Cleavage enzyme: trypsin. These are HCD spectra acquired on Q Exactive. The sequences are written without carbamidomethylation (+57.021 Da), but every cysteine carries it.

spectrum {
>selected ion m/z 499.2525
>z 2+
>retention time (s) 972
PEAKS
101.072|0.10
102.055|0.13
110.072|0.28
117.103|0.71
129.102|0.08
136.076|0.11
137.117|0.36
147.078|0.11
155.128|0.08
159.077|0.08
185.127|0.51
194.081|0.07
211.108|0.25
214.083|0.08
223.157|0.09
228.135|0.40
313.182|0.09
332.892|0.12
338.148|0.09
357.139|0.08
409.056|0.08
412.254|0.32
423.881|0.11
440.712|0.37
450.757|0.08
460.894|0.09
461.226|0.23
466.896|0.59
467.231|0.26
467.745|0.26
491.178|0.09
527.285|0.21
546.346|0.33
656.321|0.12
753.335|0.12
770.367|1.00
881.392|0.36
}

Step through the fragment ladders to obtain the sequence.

The precursor has m/z 499.2525 and charge 2+, which gives a neutral mass of 996.490 Da.

The y series is read from the C-terminus and starts from water plus a proton (19.018):
y1 185.127: +166.109 = R(+10.01)
y2 313.182: +128.055 = Q
y3 412.254: +99.072 = V
y4 527.285: +115.031 = D
y5 656.321: +129.036 = E
y6 770.367: +114.046 = N
From the final y ion to the whole peptide (MH+): 227.13 = a gap that fits A + R, or L/I + N, or Q + V (order open)

Putting the steps together: (227.13 Da)NEDVQR(+10). This is not a full sequence.

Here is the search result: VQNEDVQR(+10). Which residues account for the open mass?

227.13 Da is VQ, whose residues add up to 227.127.
Total: 996.486 Da calculated, 996.490 Da from the precursor.

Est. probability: 99%
Assigned peaks:
ion	m/z
y6	770.37
y1	185.13
b2	228.14
y7-18^2	440.71
y7-17	881.39
y3	412.25
b2-17	211.11
y4	527.29
imm E	102.06
y5	656.32
y6-17	753.34
imm Q	101.07
y2	313.18